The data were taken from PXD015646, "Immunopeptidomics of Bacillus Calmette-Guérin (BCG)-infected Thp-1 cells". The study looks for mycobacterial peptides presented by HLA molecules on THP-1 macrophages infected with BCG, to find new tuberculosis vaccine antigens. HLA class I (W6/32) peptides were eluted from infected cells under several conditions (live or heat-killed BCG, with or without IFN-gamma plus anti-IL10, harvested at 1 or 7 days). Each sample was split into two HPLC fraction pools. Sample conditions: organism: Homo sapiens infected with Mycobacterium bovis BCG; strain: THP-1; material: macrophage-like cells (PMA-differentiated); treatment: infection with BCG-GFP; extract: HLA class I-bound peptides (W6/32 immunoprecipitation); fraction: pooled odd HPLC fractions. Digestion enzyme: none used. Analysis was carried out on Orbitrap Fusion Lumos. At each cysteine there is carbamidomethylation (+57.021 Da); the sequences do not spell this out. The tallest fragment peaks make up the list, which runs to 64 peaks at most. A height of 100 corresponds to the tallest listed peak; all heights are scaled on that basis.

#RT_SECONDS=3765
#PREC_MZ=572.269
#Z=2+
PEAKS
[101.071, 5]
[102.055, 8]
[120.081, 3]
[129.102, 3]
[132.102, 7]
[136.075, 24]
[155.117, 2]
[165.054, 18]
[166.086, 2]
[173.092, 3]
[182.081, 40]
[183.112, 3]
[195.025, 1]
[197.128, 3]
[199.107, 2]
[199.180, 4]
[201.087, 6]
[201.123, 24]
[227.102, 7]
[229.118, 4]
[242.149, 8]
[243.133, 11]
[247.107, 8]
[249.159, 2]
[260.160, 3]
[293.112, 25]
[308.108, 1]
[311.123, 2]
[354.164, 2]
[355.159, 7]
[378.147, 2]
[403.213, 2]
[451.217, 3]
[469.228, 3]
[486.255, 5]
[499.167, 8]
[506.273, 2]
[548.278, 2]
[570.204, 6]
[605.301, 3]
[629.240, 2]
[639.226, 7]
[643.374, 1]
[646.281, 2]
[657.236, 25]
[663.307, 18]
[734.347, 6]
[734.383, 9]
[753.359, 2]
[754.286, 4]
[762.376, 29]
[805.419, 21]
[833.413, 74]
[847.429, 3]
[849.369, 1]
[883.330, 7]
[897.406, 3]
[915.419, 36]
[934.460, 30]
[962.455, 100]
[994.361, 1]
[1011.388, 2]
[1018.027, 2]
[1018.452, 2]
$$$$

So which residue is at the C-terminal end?
Y, tyrosine.

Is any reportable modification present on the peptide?
Negative.

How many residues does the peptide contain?
The peptide has 9 residues.

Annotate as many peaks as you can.
y1 +Y 182.081; y2 +E 311.123; y7 915.419; b2 +DI 229.118; b4 +YR 548.278; b5 +D 663.307; b6 +V 762.376; b7 +A 833.413; b8 +E 962.455; y2-H2O 293.112; y6-H2O 734.347; y7-H2O 897.406; b5-NH3 646.281; a2 201.123; a6 734.383; a7 805.419; a8 934.460; int. AE-CO 173.092; int. AE 201.087; E immonium 102.055; Y immonium 136.075

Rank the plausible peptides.
DIYRDVAEY (prob. 99%)

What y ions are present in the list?
y1, y2 and y7.

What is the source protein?
Solute carrier family 26 member 6 (SLC26A6, Q9BXS9, Homo sapiens), residues 523 to 531.

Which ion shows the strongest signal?
m/z 962.455, ion b8, the first 8 residues (DIYRDVAE), charge 1+.

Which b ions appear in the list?
b2, b4, b5, b6, b7 and b8.